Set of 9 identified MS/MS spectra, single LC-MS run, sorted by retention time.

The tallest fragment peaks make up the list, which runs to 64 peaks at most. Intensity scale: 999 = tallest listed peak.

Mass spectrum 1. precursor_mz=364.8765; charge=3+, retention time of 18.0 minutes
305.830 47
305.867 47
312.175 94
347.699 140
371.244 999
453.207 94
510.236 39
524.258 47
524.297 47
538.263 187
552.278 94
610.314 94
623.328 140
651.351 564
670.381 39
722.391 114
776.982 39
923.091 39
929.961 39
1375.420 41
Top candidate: VVHSDLAPVR (90%)
Theoretical neutral mass: 1091.6087 Da
Assignments:
305.830 47 ?
305.867 47 ?
312.175 94 ?
347.699 140 ?
371.244 999 y3
453.207 94 ?
510.236 39 ?
524.258 47 ?
524.297 47 ?
538.263 187 b5
552.278 94 ?
610.314 94 ?
623.328 140 ?
651.351 564 b6
670.381 39 y6
722.391 114 b7
776.982 39 ?
923.091 39 ?
929.961 39 ?
1375.420 41 ?

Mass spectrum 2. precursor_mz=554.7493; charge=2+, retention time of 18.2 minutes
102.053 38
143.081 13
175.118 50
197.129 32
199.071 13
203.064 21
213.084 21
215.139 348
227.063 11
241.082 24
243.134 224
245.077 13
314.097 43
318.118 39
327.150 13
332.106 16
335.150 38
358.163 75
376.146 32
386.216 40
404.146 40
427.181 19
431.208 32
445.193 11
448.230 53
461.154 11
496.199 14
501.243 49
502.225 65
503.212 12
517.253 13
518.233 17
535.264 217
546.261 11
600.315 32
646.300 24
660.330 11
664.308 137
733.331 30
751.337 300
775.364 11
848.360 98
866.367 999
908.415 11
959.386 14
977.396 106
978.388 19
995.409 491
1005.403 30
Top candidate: IEDSESLC[+57.0215]R (99%)
Theoretical neutral mass: 1107.4866 Da
Assignments:
102.053 38 ?
143.081 13 ?
175.118 50 y1
197.129 32 ?
199.071 13 ?
203.064 21 ?
213.084 21 ?
215.139 348 a2
227.063 11 ?
241.082 24 ?
243.134 224 b2
245.077 13 int ED
314.097 43 int EDS-H2O
318.118 39 y2-NH3
327.150 13 ?
332.106 16 int EDS
335.150 38 y2
358.163 75 b3
376.146 32 ?
386.216 40 ?
404.146 40 ?
427.181 19 b4-H2O
431.208 32 y3-NH3
445.193 11 b4
448.230 53 y3
461.154 11 int EDSE
496.199 14 ?
501.243 49 ?
502.225 65 ?
503.212 12 ?
517.253 13 y4-H2O
518.233 17 y4-NH3
535.264 217 y4
546.261 11 ?
600.315 32 ?
646.300 24 y5-H2O
660.330 11 ?
664.308 137 y5
733.331 30 y6-H2O
751.337 300 y6
775.364 11 ?
848.360 98 y7-H2O
866.367 999 y7
908.415 11 ?
959.386 14 ?
977.396 106 y8-H2O
978.388 19 y8-NH3
995.409 491 y8
1005.403 30 ?

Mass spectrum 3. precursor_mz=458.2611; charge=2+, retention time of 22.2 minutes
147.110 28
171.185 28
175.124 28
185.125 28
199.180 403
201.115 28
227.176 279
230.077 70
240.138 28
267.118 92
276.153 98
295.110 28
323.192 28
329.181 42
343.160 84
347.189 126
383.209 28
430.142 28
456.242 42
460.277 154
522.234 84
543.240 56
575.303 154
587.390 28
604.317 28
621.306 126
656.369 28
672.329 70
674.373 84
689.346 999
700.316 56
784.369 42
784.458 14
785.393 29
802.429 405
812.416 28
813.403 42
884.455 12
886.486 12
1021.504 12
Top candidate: LLNDIAEK (99%)
Theoretical neutral mass: 914.5073 Da
Assignments:
147.110 28 y1
171.185 28 ?
175.124 28 ?
185.125 28 ?
199.180 403 a2
201.115 28 ?
227.176 279 b2
230.077 70 int ND
240.138 28 ?
267.118 92 ?
276.153 98 y2
295.110 28 ?
323.192 28 ?
329.181 42 y3-H2O
343.160 84 int LND
347.189 126 y3
383.209 28 ?
430.142 28 ?
456.242 42 b4
460.277 154 y4
522.234 84 ?
543.240 56 ?
575.303 154 y5
587.390 28 ?
604.317 28 ?
621.306 126 ?
656.369 28 ?
672.329 70 y6-NH3
674.373 84 ?
689.346 999 y6
700.316 56 ?
784.369 42 ?
784.458 14 ?
785.393 29 y7-NH3
802.429 405 y7
812.416 28 ?
813.403 42 ?
884.455 12 ?
886.486 12 ?
1021.504 12 ?

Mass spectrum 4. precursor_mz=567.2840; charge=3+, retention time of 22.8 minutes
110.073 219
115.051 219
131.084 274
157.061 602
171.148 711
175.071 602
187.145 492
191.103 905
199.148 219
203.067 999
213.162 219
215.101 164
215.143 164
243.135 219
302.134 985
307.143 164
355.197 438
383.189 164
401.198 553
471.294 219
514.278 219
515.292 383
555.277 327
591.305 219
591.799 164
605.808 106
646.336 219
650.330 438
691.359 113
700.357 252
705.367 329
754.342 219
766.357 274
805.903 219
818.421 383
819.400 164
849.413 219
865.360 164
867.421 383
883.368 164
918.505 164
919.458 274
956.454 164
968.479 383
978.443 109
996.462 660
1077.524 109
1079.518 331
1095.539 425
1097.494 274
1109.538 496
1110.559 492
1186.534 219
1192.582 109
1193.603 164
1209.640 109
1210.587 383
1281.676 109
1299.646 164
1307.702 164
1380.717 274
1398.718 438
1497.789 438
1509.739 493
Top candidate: SDVVIETHKEEELTA (99%)
Theoretical neutral mass: 1698.8312 Da
Assignments:
110.073 219 Imm-H
115.051 219 ?
131.084 274 ?
157.061 602 ?
171.148 711 ?
175.071 602 a2
187.145 492 ?
191.103 905 y2
199.148 219 ?
203.067 999 b2
213.162 219 ?
215.101 164 ?
215.143 164 ?
243.135 219 ?
302.134 985 b3
307.143 164 ?
355.197 438 ?
383.189 164 b4-H2O
401.198 553 b4
471.294 219 ?
514.278 219 b5
515.292 383 ?
555.277 327 ?
591.305 219 ?
591.799 164 ?
605.808 106 ?
646.336 219 ?
650.330 438 y11²⁺
691.359 113 y12-NH3²⁺
700.357 252 ?
705.367 329 ?
754.342 219 ?
766.357 274 ?
805.903 219 b14²⁺
818.421 383 ?
819.400 164 y7
849.413 219 ?
865.360 164 ?
867.421 383 ?
883.368 164 ?
918.505 164 ?
919.458 274 ?
956.454 164 y8
968.479 383 ?
978.443 109 ?
996.462 660 ?
1077.524 109 ?
1079.518 331 ?
1095.539 425 ?
1097.494 274 ?
1109.538 496 ?
1110.559 492 ?
1186.534 219 ?
1192.582 109 ?
1193.603 164 ?
1209.640 109 ?
1210.587 383 ?
1281.676 109 ?
1299.646 164 y11
1307.702 164 ?
1380.717 274 y12-H2O
1398.718 438 y12
1497.789 438 y13
1509.739 493 b13

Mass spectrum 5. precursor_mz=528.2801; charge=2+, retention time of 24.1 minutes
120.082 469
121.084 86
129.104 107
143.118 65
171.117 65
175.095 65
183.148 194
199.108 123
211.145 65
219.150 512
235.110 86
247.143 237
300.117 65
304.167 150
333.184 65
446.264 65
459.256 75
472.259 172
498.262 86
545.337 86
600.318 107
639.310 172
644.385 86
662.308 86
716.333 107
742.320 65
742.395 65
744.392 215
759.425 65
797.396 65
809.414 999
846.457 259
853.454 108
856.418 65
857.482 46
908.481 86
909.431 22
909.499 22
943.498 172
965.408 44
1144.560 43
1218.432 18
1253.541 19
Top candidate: FVGLYSGNAK (98%)
Theoretical neutral mass: 1054.5447 Da
Assignments:
120.082 469 Imm-F
121.084 86 Imm-F isotope
129.104 107 ?
143.118 65 ?
171.117 65 ?
175.095 65 ?
183.148 194 ?
199.108 123 ?
211.145 65 ?
219.150 512 a2
235.110 86 ?
247.143 237 b2
300.117 65 ?
304.167 150 b3
333.184 65 ?
446.264 65 ?
459.256 75 ?
472.259 172 ?
498.262 86 ?
545.337 86 ?
600.318 107 ?
639.310 172 y6
644.385 86 ?
662.308 86 ?
716.333 107 ?
742.320 65 ?
742.395 65 ?
744.392 215 ?
759.425 65 ?
797.396 65 ?
809.414 999 y8
846.457 259 ?
853.454 108 ?
856.418 65 ?
857.482 46 ?
908.481 86 y9
909.431 22 b9
909.499 22 ?
943.498 172 ?
965.408 44 ?
1144.560 43 ?
1218.432 18 ?
1253.541 19 ?

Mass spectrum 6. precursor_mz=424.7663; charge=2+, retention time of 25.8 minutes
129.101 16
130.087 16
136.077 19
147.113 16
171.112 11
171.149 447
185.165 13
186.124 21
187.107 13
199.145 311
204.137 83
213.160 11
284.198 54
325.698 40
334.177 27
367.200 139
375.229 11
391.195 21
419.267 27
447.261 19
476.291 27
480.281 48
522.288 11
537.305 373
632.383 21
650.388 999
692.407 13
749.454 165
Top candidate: VVIGLYGK (99%)
Theoretical neutral mass: 847.5167 Da
Assignments:
129.101 16 y1-H2O
130.087 16 y1-NH3
136.077 19 Imm-Y
147.113 16 y1
171.112 11 int IG
171.149 447 a2
185.165 13 int VI-CO
186.124 21 y2-H2O
187.107 13 y2-NH3
199.145 311 b2
204.137 83 y2
213.160 11 int VI
284.198 54 int IGL
325.698 40 y6²⁺
334.177 27 int GLY
367.200 139 y3
375.229 11 y7²⁺
391.195 21 int GLYG
419.267 27 ?
447.261 19 int IGLY
476.291 27 ?
480.281 48 y4
522.288 11 ?
537.305 373 y5
632.383 21 ?
650.388 999 y6
692.407 13 ?
749.454 165 y7

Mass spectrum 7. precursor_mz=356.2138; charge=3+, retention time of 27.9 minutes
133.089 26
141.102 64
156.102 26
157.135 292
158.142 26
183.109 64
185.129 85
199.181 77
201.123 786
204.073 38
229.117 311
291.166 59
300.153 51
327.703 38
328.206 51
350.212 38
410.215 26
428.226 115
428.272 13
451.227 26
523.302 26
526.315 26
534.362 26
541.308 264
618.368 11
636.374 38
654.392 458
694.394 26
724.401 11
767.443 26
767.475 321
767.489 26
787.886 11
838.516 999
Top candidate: DLALILHGSK (99%)
Theoretical neutral mass: 1065.6182 Da
Assignments:
133.089 26 ?
141.102 64 ?
156.102 26 ?
157.135 292 int LA-CO
158.142 26 ?
183.109 64 ?
185.129 85 int LA
199.181 77 ?
201.123 786 a2
204.073 38 ?
229.117 311 b2
291.166 59 y3
300.153 51 b3
327.703 38 y6²⁺
328.206 51 ?
350.212 38 parent-H2O³⁺
410.215 26 y4-H2O
428.226 115 y4
428.272 13 ?
451.227 26 ?
523.302 26 y5-H2O
526.315 26 b5
534.362 26 ?
541.308 264 y5
618.368 11 ?
636.374 38 y6-H2O
654.392 458 y6
694.394 26 ?
724.401 11 ?
767.443 26 ?
767.475 321 y7
767.489 26 ?
787.886 11 ?
838.516 999 y8

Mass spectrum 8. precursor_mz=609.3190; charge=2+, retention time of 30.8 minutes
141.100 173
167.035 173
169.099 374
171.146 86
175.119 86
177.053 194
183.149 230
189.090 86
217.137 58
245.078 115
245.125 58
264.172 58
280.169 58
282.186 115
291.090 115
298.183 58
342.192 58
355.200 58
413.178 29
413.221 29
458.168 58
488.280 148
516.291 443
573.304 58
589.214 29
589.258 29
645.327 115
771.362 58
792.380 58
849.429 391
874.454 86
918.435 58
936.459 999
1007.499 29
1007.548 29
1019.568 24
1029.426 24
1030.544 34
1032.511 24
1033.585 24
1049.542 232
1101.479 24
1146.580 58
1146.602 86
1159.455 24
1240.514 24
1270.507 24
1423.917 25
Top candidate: APISGFEPPFR (99%)
Theoretical neutral mass: 1216.6241 Da
Assignments:
141.100 173 a2
167.035 173 ?
169.099 374 b2
171.146 86 ?
175.119 86 y1
177.053 194 ?
183.149 230 ?
189.090 86 ?
217.137 58 ?
245.078 115 ?
245.125 58 ?
264.172 58 b3-H2O
280.169 58 ?
282.186 115 b3
291.090 115 ?
298.183 58 ?
342.192 58 ?
355.200 58 int PISG
413.178 29 ?
413.221 29 ?
458.168 58 ?
488.280 148 ?
516.291 443 y4
573.304 58 b6
589.214 29 ?
589.258 29 ?
645.327 115 y5
771.362 58 ?
792.380 58 ?
849.429 391 y7
874.454 86 ?
918.435 58 y8-H2O
936.459 999 y8
1007.499 29 ?
1007.548 29 ?
1019.568 24 ?
1029.426 24 ?
1030.544 34 ?
1032.511 24 y9-NH3
1033.585 24 ?
1049.542 232 y9
1101.479 24 ?
1146.580 58 ?
1146.602 86 y10
1159.455 24 ?
1240.514 24 ?
1270.507 24 ?
1423.917 25 ?

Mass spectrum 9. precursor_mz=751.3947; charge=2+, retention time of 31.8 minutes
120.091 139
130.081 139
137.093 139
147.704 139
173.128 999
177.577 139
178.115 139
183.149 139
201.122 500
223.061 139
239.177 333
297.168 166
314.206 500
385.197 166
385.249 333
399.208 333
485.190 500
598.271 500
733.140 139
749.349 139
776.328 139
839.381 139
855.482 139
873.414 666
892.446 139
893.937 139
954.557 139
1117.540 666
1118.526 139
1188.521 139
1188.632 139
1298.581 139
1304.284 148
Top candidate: TVIAMLPEEELEK (90%)
Theoretical neutral mass: 1500.7745 Da
Assignments:
120.091 139 ?
130.081 139 ?
137.093 139 ?
147.704 139 ?
173.128 999 a2
177.577 139 ?
178.115 139 ?
183.149 139 ?
201.122 500 b2
223.061 139 ?
239.177 333 ?
297.168 166 ?
314.206 500 b3
385.197 166 ?
385.249 333 ?
399.208 333 ?
485.190 500 ?
598.271 500 int PEEEL
733.140 139 ?
749.349 139 ?
776.328 139 ?
839.381 139 ?
855.482 139 ?
873.414 666 y7
892.446 139 ?
893.937 139 ?
954.557 139 ?
1117.540 666 y9
1118.526 139 ?
1188.521 139 ?
1188.632 139 ?
1298.581 139 ?
1304.284 148 ?

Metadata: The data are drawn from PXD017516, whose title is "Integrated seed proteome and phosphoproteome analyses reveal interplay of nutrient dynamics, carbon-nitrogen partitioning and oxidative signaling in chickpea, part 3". Organism(s): Cicer arietinum. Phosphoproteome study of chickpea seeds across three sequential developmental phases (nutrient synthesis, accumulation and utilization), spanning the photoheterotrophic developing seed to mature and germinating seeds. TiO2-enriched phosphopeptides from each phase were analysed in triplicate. Peptides were produced with trypsin as the protease. Mass spectrometer used: TripleTOF 6600.